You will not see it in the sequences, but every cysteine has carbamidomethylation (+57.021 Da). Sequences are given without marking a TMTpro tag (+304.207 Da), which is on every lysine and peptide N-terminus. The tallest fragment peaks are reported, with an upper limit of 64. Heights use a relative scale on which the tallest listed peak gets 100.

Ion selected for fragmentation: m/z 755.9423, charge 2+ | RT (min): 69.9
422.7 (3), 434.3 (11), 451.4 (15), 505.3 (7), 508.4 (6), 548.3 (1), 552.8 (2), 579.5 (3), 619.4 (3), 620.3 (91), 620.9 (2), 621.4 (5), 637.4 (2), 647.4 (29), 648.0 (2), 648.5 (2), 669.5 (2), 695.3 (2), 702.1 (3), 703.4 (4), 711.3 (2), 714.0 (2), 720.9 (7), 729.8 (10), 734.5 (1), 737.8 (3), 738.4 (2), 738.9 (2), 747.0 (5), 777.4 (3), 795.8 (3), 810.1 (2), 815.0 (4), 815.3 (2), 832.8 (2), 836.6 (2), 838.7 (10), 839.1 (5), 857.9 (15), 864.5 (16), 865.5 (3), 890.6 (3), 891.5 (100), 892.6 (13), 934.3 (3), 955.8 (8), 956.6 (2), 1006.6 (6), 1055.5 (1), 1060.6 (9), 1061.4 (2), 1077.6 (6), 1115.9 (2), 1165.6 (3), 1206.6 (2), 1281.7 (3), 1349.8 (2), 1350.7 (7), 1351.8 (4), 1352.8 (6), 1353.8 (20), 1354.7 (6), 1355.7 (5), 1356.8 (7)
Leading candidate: EADPFPVK
Est. probability: 0.99
Modifications: only the fixed ones | Molecular formula: C58[13C]14H113N11[15N]4O19 | Calculated mass: 1509.8688 Da | Explained intensity: 61% | Backbone bonds with an ion: 5 of 7 | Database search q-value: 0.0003 | Protein: 4-hydroxyphenylpyruvate dioxygenase (KY5_3070c, A0A291Q949) | Protein positions: 17-24 | Protein's organism: Streptomyces formicae | Measured neutral mass: 1509.870 Da
Ion assignments:
434.3,b1
451.4,y1
505.3,b2
620.3,b3
647.4,y3
747.0,precursor-H2O(2+)
864.5,b5
865.5,b5 13C
891.5,y5
892.6,y5 13C
1006.6,y6
1060.6,b7
1061.4,b7 13C
1077.6,y7

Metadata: Organism(s): Streptomyces formicae. The sample: material: whole-cell biomass; medium: SFM agar; time: 5 days growth. The digesting enzyme was trypsin. The peptide ions were fragmented by CID; the mass spectrometer was Orbitrap Eclipse. The fragment scans are low resolution (about ±0.5 m/z).